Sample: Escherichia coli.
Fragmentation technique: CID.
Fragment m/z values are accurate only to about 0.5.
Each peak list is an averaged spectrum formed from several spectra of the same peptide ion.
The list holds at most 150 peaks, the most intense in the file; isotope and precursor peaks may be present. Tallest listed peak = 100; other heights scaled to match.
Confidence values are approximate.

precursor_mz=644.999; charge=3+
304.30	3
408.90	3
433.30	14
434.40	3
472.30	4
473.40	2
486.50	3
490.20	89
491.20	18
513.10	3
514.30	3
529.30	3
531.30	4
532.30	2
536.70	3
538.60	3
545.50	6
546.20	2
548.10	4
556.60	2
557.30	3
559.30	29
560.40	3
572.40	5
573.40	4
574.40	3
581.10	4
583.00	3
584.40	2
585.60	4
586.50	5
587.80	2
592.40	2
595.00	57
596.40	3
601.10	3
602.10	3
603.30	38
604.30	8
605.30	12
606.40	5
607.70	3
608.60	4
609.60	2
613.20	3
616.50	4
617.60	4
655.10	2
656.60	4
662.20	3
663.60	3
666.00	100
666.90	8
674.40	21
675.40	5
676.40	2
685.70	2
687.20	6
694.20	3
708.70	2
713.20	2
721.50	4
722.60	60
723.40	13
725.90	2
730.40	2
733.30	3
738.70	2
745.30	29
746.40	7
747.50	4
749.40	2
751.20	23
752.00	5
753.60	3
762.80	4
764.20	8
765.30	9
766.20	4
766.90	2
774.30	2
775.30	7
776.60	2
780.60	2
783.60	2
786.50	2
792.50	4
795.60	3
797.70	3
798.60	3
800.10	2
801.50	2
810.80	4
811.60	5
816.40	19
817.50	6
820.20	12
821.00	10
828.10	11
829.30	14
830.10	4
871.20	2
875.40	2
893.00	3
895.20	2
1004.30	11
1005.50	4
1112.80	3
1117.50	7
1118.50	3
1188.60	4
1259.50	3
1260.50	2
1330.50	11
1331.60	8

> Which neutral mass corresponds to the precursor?
1931.975 Da, which is the difference m/z − 1.00728 multiplied by 3.

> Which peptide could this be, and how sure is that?
FFGGPVGLDNLAAAIGEER, firm, 99%

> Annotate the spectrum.
* 433.30 = y3
* 434.40 = y3+i
* 490.20 = y4
* 491.20 = y4+i
* 559.30 = b11²⁺
* 595.00 = b12²⁺
* 603.30 = y5
* 604.30 = y5+i
* 605.30 = b6
* 606.40 = b6+i
* 662.20 = b7
* 666.00 = b14²⁺
* 674.40 = y6
* 675.40 = y6+i
* 722.60 = b15²⁺
* 745.30 = y7
* 746.40 = y7+i
* 751.20 = b16²⁺
* 775.30 = b8
* 816.40 = y8
* 817.50 = y8+i
* 820.20 = y17²⁺
* 1004.30 = b10
* 1117.50 = b11
* 1118.50 = b11+i
* 1188.60 = b12
* 1259.50 = b13
* 1260.50 = b13+i
* 1330.50 = b14
* 1331.60 = b14+i

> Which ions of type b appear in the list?
b6, b7, b8, b10, b11, b12, b13, b14, b15 and b16.